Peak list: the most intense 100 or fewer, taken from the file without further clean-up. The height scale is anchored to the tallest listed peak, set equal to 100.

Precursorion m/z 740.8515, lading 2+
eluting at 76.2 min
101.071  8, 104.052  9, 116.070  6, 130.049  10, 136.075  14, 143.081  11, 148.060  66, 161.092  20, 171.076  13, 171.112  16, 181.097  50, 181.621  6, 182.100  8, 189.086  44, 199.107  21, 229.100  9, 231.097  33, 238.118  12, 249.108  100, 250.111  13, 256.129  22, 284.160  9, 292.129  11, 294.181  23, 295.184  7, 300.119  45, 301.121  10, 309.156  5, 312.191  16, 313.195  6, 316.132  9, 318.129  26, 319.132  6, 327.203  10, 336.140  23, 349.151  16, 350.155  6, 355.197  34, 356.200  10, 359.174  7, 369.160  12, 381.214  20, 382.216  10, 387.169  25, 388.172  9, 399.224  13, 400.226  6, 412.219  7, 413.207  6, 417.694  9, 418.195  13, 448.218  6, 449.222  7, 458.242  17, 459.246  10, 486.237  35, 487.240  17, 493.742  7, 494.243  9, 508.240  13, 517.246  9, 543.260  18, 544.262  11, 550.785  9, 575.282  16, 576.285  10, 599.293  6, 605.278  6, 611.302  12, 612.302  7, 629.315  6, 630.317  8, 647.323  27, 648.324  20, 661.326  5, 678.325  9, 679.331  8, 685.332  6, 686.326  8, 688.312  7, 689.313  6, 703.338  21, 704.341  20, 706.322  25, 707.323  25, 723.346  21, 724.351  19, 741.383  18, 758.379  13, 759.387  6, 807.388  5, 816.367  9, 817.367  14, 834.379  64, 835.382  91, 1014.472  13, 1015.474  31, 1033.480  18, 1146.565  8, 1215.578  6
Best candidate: MPSAVGYQPTLSTE
Conf.: 99%
PTMs: none
Chemical formula: C64H101N15O23S
Monoisotopic mass: 1479.6915 Da
Mass error: -2.1 ppm
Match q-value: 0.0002
Protein: ATP synthase subunit beta, chloroplastic (atpB, P19366)
Location: 292-305
Protein's organism: Arabidopsis thaliana
Measured neutral mass: 1479.688 Da
Peptide ends: one end was not made by the enzyme
Residues the ladder does not order: M1-P2, P9-T10
Matched peaks:
ion	m/z
imm. Q	101.071
imm. M	104.052
y1-H2O	130.049
imm. Y	136.075
y1	148.060
int(ST-CO)	161.092
int(ST-H2O)	171.076
int(AV)	171.112
int(PT-H2O)	181.097
int(PT-H2O) isotope	182.100
int(ST)	189.086
int(PT)	199.107
b2	229.100
y2-H2O	231.097
int(PSA-H2O)	238.118
y2	249.108
y2 isotope	250.111
int(PSA)	256.129
int(YQ)	292.129
int(PTL-H2O)	294.181
int(PTL-H2O) isotope	295.184
int(PTL)	312.191
int(PTL) isotope	313.195
b3	316.132
y3-H2O	318.129
y3-H2O isotope	319.132
y3	336.140
int(GYQ)	349.151
int(GYQ) isotope	350.155
int(PSAV)	355.197
int(PSAV) isotope	356.200
a4	359.174
b4-H2O	369.160
b4	387.169
b4 isotope	388.172
int(PTLS)	399.224
int(PTLS) isotope	400.226
int(PSAVG)	412.219
int(VGYQ)	448.218
y4	449.222
a5	458.242
a5 isotope	459.246
b5	486.237
b5 isotope	487.240
b6	543.260
b6 isotope	544.262
int(PSAVGY)	575.282
int(PSAVGY) isotope	576.285
y6-H2O	629.315
y6	647.323
y6 isotope	648.324
a7	678.325
a7 isotope	679.331
b7-H2O	688.312
b7-H2O isotope	689.313
b7	706.322
b8-H2O	816.367
b8	834.379
b10-H2O	1014.472
b12-NH3	1215.578

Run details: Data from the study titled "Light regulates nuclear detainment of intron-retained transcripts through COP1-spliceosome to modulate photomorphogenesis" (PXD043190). The origin of the sample is Arabidopsis thaliana. Experimental condition: genotype: DCS2 overexpression (YFP tag); treatment: immunoprecipitation bait DCS2 (YFP tag). Digestion enzyme: trypsin. The instrument was Orbitrap Fusion, and the fragmentation method was HCD.